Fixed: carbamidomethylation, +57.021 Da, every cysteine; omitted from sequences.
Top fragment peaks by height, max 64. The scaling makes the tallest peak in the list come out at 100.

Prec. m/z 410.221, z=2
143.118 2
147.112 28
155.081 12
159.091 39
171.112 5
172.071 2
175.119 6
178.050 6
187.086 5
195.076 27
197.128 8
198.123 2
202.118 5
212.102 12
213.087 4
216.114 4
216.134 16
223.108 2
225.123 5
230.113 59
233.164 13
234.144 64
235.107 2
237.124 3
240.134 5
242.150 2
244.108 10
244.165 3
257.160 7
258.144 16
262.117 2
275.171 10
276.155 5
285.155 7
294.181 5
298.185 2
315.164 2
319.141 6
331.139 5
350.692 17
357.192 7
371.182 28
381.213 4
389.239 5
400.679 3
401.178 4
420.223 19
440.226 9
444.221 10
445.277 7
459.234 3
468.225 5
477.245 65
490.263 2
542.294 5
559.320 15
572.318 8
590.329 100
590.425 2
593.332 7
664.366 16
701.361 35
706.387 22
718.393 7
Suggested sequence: TQLGWSK
Match confidence: very strong
Mods: none
Elemental formula: C37H58N10O11
Bond coverage: 6 of 6
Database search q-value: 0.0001
Protein match: Acetyl-CoA acyltransferase (Bd2070, Q6MLE2)
Protein positions: 357-363
Organism: Bdellovibrio bacteriovorus
Assignments: internal LG-CO 143.118, y1 147.112, immonium W 159.091, internal LG 171.112, a2 202.118, b2-H2O 212.102, b2-NH3 213.087, internal GW-CO 216.114, y2-H2O 216.134, b2 230.113, y2 234.144, internal QL 242.150, internal GW 244.108, internal GWS 331.139, y6-H2O 2+ 350.692, internal LGW 357.192, y3 420.223, internal LGWS 444.221, y4-H2O 459.234, y4 477.245, y5-H2O 572.318, y5 590.329, y6-NH3 701.361, y6 718.393

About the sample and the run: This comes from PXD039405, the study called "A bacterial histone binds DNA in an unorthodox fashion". Sample details: organism: Bdellovibrio bacteriovorus; material: cells; extract: whole cell extract; method: Q Exactive, HCD, 120 min gradient. The enzyme used for digestion was trypsin. Fragmentation type: HCD.